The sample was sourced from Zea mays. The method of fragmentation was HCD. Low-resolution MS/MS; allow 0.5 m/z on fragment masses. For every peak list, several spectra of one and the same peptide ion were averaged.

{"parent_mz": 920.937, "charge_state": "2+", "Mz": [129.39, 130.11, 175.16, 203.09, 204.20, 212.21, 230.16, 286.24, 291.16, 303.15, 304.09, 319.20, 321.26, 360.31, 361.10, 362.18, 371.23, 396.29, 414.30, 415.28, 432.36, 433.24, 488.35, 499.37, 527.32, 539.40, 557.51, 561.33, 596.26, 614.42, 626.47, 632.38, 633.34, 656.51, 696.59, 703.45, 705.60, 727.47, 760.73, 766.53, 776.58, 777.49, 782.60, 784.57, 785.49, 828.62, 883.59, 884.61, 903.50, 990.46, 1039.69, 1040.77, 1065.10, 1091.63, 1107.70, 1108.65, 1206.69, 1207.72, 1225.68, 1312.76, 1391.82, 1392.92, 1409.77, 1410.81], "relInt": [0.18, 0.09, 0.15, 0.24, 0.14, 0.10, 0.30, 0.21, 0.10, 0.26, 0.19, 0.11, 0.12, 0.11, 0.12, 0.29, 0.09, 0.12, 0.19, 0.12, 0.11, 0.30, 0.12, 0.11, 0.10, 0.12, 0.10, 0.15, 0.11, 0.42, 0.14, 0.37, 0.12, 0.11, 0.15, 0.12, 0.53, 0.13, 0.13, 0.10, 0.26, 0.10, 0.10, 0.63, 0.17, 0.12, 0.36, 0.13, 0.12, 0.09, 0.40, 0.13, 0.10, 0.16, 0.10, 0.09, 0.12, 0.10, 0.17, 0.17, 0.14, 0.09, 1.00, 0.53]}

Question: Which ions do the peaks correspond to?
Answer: [(175.16, "a2"), (203.09, "b2"), (204.20, "y2"), (286.24, "b3-H2O"), (319.20, "y3"), (414.30, "b4-H2O"), (432.36, "b4"), (539.40, "y5-H2O"), (557.51, "y5"), (614.42, "y6"), (705.60, "y15++"), (727.47, "y7"), (766.53, "y8-H2O"), (784.57, "y8"), (883.59, "y9"), (884.61, "y9 iso1"), (1039.69, "y11"), (1040.77, "y11 iso1"), (1225.68, "y13"), (1312.76, "y14"), (1391.82, "y15-H2O"), (1392.92, "y15-H2O iso1"), (1409.77, "y15"), (1410.81, "y15 iso1")]

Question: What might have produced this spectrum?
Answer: SDTQPSGEGVVGLGHTDGK
Estimated confidence: 0.99
Competing matches: none close

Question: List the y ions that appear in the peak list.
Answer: y2, y3, y5, y6, y7, y8, y9, y11, y13, y14 and y15.

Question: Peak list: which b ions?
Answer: b2 and b4.

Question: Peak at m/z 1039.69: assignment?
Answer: m/z 1039.69: y11, the last 11 residues (GVVGLGHTDGK), charge 1+.